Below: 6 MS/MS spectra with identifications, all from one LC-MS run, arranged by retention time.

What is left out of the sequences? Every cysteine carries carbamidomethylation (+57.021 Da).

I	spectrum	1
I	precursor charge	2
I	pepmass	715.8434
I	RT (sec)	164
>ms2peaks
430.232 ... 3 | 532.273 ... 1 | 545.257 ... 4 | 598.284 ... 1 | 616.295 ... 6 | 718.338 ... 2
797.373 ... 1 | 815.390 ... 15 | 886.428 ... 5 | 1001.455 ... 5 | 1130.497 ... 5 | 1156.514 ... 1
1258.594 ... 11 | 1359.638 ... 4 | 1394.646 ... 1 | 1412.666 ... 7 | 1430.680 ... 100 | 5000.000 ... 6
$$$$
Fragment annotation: 532.273 = y5; 718.338 = y7 +GE; 815.390 = y8 +P; 886.428 = y9 +A; 1001.455 = y10 +D; 1130.497 = y11 +E; 1258.594 = y12 +K; 1359.638 = y13 +T; 430.232 = b4; 545.257 = b5 +D; 616.295 = b6 +A; 1156.514 = b11; 797.373 = y8-H2O; 598.284 = b6-H2O; 1430.680 = parent
Ranked matches: {"ATKEDAPGEQEAGK": "95%"}

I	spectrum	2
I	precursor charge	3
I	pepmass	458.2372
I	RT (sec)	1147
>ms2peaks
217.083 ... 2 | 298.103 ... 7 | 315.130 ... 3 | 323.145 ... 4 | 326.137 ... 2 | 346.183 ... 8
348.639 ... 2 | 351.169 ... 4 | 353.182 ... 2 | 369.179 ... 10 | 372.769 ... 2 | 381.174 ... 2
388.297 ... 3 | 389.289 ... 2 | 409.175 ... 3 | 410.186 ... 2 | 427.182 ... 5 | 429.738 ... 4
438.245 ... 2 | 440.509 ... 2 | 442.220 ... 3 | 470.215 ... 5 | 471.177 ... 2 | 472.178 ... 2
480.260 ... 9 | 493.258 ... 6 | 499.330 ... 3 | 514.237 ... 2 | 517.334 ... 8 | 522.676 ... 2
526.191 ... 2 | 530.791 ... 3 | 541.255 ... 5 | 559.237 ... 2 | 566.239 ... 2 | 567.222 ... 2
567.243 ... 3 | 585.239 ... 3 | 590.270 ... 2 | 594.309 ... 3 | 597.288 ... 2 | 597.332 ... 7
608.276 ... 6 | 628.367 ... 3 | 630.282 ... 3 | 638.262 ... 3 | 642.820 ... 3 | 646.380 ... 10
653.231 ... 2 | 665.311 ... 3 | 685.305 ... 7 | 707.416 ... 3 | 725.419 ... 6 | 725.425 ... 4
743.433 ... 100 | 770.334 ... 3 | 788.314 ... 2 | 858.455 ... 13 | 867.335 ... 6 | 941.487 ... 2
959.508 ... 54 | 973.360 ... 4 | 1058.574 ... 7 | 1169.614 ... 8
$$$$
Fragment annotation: 388.297 = y3 +LKK; 517.334 = y4 +E; 646.380 = y5 +E; 743.433 = y6 +P; 858.455 = y7 +D; 429.738 = y7(2+); 959.508 = y8 +T; 480.260 = y8(2+); 1058.574 = y9 +V; 594.309 = y10(2+) +E; 315.130 = b3 +ANE; 630.282 = b6 +VTD; 499.330 = y4-H2O; 628.367 = y5-H2O; 725.419 = y6-H2O; 941.487 = y8-H2O; 1169.614 = y10-H2O; 642.820 = y11-NH3(2+); 298.103 = b3-NH3; 217.083 = internal TD; 471.177 = internal DPEE
Ranked matches: {"ANEVTDPEELKK": "99%"}

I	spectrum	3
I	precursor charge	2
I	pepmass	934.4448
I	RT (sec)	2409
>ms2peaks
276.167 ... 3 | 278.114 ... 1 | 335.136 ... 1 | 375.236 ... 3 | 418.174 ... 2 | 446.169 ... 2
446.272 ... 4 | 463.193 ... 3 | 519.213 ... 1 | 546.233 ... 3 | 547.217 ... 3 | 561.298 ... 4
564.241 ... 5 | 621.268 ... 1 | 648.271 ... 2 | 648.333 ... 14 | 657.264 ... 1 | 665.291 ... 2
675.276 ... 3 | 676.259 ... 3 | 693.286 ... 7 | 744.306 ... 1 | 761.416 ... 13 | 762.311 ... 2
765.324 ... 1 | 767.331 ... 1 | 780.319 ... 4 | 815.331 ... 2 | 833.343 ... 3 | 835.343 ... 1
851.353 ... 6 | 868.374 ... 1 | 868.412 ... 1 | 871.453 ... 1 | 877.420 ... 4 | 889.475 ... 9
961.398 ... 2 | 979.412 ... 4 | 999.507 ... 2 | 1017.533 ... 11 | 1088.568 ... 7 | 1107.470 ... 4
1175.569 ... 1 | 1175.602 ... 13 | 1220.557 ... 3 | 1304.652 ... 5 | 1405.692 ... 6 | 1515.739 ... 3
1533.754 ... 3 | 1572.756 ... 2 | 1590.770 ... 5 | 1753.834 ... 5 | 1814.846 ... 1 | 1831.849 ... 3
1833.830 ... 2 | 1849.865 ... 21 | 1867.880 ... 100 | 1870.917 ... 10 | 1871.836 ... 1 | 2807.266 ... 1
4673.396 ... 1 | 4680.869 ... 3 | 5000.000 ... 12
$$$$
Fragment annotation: 276.167 = y2 +TR; 375.236 = y3 +V; 446.272 = y4 +A; 561.298 = y5 +D; 648.333 = y6 +S; 761.416 = y7 +L; 889.475 = y8 +Q; 1017.533 = y9 +Q; 1088.568 = y10 +A; 1175.602 = y11 +S; 1304.652 = y12 +E; 1405.692 = y13 +T; 1533.754 = y14 +Q; 1590.770 = y15 +G; 1753.834 = y16 +Y; 877.420 = y16(2+); 278.114 = b3 +GGY; 335.136 = b4 +G; 463.193 = b5 +Q; 564.241 = b6 +T; 693.286 = b7 +E; 780.319 = b8 +S; 851.353 = b9 +A; 979.412 = b10 +Q; 1107.470 = b11 +Q; 1220.557 = b12 +L; 1515.739 = y14-H2O; 1572.756 = y15-H2O; 868.412 = y16-H2O(2+); 446.169 = b5-NH3; 546.233 = b6-H2O; 547.217 = b6-NH3; 675.276 = b7-H2O; 676.259 = b7-NH3; 762.311 = b8-H2O; 833.343 = b9-H2O; 961.398 = b10-H2O; 665.291 = a7; 1867.880 = parent
Ranked matches: {"GGYGQTESAQQLSDAVTR": "99%"}

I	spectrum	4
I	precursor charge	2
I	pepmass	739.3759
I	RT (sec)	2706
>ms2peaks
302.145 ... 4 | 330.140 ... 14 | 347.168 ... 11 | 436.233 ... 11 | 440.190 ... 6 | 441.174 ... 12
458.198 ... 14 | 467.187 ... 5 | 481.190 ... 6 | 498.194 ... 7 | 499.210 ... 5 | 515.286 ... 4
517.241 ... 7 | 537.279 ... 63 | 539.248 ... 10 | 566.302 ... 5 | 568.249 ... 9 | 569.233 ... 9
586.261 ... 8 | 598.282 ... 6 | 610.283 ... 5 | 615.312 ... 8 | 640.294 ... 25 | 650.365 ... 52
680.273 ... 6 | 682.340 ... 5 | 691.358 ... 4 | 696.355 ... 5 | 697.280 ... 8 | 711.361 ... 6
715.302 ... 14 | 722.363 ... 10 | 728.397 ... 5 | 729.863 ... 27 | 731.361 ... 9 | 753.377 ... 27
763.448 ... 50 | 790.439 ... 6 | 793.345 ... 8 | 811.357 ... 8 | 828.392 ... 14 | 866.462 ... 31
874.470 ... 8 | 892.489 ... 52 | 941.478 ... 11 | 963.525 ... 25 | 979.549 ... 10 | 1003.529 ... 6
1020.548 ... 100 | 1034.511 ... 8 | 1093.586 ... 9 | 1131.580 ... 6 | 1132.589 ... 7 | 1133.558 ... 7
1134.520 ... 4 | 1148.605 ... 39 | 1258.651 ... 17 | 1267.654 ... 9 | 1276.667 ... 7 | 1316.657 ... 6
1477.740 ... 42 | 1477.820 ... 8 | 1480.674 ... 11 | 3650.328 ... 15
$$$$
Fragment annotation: 436.233 = y3 +NFR; 537.279 = y4 +T; 650.365 = y5 +I; 763.448 = y6 +L; 892.489 = y7 +E; 963.525 = y8 +A; 1020.548 = y9 +G; 1148.605 = y10 +Q; 1276.667 = y11 +Q; 330.140 = b4; 458.198 = b5 +Q; 586.261 = b7 +GA; 715.302 = b8 +E; 828.392 = b9 +L; 941.478 = b10 +I; 874.470 = y7-H2O; 1003.529 = y9-NH3; 1131.580 = y10-NH3; 566.302 = y10-NH3(2+); 1258.651 = y11-H2O; 1316.657 = y12-NH3; 440.190 = b5-H2O; 441.174 = b5-NH3; 498.194 = b6-NH3; 568.249 = b7-H2O; 569.233 = b7-NH3; 697.280 = b8-H2O; 811.357 = b9-NH3; 302.145 = a4; 1477.740 = parent; 1132.589 = y10-NH3 13C
Ranked matches: {"SGGQQGAELITNFR": "99%"}

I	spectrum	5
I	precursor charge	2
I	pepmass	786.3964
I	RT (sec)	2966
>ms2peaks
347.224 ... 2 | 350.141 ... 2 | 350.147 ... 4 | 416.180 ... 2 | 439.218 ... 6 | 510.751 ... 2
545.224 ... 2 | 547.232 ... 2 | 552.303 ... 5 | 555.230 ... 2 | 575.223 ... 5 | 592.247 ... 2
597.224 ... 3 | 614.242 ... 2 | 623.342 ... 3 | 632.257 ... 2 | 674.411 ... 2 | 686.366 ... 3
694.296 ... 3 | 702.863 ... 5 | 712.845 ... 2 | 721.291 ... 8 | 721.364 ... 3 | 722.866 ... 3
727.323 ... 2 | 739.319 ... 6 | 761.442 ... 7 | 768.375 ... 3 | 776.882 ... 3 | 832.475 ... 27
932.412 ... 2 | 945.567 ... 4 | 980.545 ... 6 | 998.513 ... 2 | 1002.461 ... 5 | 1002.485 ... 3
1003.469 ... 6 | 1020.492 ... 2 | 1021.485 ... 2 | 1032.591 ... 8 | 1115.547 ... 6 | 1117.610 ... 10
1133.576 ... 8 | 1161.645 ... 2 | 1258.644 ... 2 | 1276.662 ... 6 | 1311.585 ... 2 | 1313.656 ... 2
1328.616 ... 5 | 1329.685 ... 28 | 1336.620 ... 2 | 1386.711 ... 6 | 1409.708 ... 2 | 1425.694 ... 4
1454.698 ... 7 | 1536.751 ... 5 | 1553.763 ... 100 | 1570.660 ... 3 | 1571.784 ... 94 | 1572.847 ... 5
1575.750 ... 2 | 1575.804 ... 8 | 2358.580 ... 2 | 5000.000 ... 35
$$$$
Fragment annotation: 439.218 = y3 +YEK; 552.303 = y4 +L; 623.342 = y5 +A; 980.545 = y8 +FPL; 1117.610 = y9 +H; 1329.685 = y11 +PD; 592.247 = b5; 739.319 = b6 +F; 1020.492 = b9 +PLA; 510.751 = b9(2+); 1133.576 = b10 +L; 1425.694 = b12 +YE; 575.223 = b5-NH3; 1002.485 = b9-H2O; 1003.469 = b9-NH3; 1571.784 = parent; 350.147 = internal PDH
Ranked matches: {"QNPDHFPLALYEK": "99%"}

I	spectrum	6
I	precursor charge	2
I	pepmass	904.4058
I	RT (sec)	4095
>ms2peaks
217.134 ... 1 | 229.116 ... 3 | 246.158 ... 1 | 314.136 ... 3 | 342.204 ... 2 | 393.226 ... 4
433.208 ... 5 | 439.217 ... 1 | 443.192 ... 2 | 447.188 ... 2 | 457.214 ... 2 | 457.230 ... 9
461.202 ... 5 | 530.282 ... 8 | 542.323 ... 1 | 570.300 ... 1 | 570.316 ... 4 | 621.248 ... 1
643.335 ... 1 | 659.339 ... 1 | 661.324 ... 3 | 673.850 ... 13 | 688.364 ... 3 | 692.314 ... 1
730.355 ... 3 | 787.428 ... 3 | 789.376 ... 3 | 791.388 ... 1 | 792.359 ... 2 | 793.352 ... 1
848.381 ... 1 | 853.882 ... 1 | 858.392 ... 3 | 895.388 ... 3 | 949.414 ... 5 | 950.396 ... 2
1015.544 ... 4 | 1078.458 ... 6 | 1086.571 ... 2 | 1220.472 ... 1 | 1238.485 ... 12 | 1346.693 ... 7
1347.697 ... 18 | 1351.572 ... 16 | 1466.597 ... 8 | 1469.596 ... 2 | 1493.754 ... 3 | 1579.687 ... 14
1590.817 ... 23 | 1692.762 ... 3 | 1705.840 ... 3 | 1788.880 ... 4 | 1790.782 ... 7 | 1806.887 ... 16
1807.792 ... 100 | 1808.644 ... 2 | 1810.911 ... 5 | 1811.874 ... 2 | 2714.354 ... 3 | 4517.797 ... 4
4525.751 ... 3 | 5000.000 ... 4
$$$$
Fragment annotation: 246.158 = y2 +AR; 393.226 = y3 +F; 530.282 = y4 +H; 661.324 = y5 +M; 789.376 = y6 +Q; 949.414 = y7 +C; 1078.458 = y8 +E; 1238.485 = y9 +C; 1351.572 = y10 +L; 1466.597 = y11 +D; 1579.687 = y12 +L; 1692.762 = y13 +L; 229.116 = b2 +DL; 342.204 = b3 +L; 457.230 = b4 +D; 570.316 = b5 +L; 730.355 = b6 +C; 1220.472 = y9-H2O; 439.217 = b4-H2O; 895.388 = parent-H2O(2+); 1807.792 = parent
Ranked matches: {"DLLDLCECQMHFAR": "99%"}

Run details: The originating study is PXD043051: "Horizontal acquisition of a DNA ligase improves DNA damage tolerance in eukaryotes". Sample: Adineta vaga. The peptides come from proteins digested with trypsin. Instrument = timsTOF Pro.